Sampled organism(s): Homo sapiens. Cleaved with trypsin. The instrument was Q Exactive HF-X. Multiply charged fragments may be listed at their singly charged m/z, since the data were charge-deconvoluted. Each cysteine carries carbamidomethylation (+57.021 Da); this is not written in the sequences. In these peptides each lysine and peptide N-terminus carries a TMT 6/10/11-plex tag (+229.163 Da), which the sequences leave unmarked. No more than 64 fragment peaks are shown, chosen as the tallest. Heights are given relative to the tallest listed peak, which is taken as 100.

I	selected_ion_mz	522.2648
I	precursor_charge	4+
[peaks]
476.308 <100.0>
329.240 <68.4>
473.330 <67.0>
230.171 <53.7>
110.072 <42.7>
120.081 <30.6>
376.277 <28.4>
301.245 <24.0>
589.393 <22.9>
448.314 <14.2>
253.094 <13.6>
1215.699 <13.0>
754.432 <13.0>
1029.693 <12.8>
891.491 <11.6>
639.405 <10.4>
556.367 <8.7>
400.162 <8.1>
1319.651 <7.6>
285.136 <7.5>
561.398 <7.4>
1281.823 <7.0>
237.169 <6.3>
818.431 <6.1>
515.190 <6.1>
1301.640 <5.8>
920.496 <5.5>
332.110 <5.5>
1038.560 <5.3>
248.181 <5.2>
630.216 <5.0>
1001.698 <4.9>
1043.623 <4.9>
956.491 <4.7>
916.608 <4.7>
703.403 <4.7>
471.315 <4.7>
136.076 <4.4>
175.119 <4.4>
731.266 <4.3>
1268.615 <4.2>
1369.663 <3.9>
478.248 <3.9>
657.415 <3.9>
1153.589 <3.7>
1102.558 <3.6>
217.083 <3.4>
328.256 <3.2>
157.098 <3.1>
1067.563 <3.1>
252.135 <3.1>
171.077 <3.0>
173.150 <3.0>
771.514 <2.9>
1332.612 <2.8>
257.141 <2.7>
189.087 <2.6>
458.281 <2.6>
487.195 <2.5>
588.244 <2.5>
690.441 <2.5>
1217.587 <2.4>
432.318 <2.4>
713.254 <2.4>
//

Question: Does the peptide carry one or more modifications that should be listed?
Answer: Yes; oxidation on M10 and oxidation on M11.

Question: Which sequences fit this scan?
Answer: VFITDDFHDM[+15.9949]M[+15.9949]PK, probability 0.99

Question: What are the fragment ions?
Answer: 110.072 immonium H, 120.081 immonium F, 189.087 int. TD-CO, 217.083 int. TD, 230.171 intact tag, 237.169 y2++, 253.094 int. HD, 257.141 int. FH-CO, 285.136 int. FH, 301.245 a1, 329.240 b1, 332.110 int. TDD, 376.277 y1, 400.162 int. DFH, 448.314 a2, 473.330 y2, 476.308 b2, 515.190 int. DDFH, 556.367 y3-CH4SO, 561.398 a3, 589.393 b3, 690.441 b4, 703.403 y4-CH4SO, 818.431 y5-CH4SO, 920.496 b6, 1067.563 b7, 1102.558 y7-CH4SO, 1217.587 y8-CH4SO, 1301.640 b9-H2O, 1319.651 b9, 1332.612 y9-CH4SO